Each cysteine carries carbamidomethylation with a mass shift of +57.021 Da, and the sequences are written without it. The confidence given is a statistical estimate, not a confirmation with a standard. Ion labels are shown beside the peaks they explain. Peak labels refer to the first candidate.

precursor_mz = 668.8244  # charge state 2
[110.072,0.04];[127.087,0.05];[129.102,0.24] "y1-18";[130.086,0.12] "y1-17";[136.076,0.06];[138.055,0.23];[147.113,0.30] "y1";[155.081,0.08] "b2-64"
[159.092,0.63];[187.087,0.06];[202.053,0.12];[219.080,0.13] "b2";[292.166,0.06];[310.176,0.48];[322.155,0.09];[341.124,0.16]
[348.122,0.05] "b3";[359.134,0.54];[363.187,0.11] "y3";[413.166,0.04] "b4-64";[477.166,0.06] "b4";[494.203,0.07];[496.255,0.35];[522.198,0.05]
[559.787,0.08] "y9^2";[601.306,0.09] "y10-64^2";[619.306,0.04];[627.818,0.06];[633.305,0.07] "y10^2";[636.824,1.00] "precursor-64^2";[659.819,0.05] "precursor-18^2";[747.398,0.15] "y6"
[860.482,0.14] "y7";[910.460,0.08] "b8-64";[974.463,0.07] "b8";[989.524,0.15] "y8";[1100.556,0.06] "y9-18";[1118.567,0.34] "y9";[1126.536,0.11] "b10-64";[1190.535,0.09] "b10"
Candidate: AM(ox)EEILRDSEK
Probability correct: 99%
Modified residues: oxidation on M2
Molecular formula: C54H93N15O22S
Calculated monoisotopic mass: 1335.6340 Da
Precursor error: +0.2 ppm
Intensity explained: 54%
Bonds covered: 7 of 10
Species: Homo sapiens
Precursor neutral mass: 1335.634 Da
Residues the ladder does not order: L6-D8, S9-E10

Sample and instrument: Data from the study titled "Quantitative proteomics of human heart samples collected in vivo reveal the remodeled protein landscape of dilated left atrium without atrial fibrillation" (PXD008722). In terms of species, the sample is from Homo sapiens. Recorded for this sample: material: right atrium biopsy; clinical group: mitral valve regurgitation; fraction: 6. For digestion, trypsin was used. Instrument: Q Exactive, HCD.